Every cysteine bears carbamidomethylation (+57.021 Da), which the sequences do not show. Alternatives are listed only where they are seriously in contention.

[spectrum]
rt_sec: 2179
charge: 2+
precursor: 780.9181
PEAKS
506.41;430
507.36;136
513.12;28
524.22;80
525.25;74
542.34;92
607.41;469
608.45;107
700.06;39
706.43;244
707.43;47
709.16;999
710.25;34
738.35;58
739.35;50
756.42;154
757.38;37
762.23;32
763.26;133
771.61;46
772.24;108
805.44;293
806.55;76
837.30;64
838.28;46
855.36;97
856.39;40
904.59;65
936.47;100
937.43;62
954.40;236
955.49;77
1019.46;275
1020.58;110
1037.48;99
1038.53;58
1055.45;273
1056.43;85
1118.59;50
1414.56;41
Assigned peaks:
y4	506.41
y5	607.41
y6	706.43
y7	805.44
y8	904.59
y9	1019.46
y10	1118.59
y13(2+)	709.16
b6	542.34
b8	756.42
b9	855.36
b10	954.40
b11	1055.45
b14	1414.56
y13-H2O(2+)	700.06
b6-H2O	524.22
b8-H2O	738.35
b9-H2O	837.30
b10-H2O	936.47
b11-H2O	1037.48
precursor-H2O(2+)	772.24
y4 iso1	507.36
y5 iso1	608.45
y6 iso1	707.43
b8 iso1	757.38
y7 iso1	806.55
b9 iso1	856.39
b10 iso1	955.49
y9 iso1	1020.58
b11 iso1	1056.43
Putative peptide: GSPSNVDVVVTPYVK [99%]
Elemental formula: C70H113N17O23
Monoisotopic mass: 1559.8195 Da
Matched intensity: 90%
Backbone bonds with an ion: 9 of 14
From protein: Uncharacterized protein (BN1708_001343, A0A0G4LRA3)
Position in protein: 63-77
Precursor neutral mass: 1559.822 Da
Residues whose order the peaks leave open: G1-S2, P3-N5, P12-V14

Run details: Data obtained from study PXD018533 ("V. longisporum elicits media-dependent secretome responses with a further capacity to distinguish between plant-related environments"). Organism: Verticillium longisporum. Experimental condition: strain: Vl43; material: culture supernatant (exoproteome); medium: simulated xylem medium; time: 4 days in test medium after 4 days pre-culture. The digesting enzyme was trypsin. The instrument was LTQ Orbitrap Velos, and the fragmentation method was CID. MS2 resolution: low (0.5 m/z tolerance).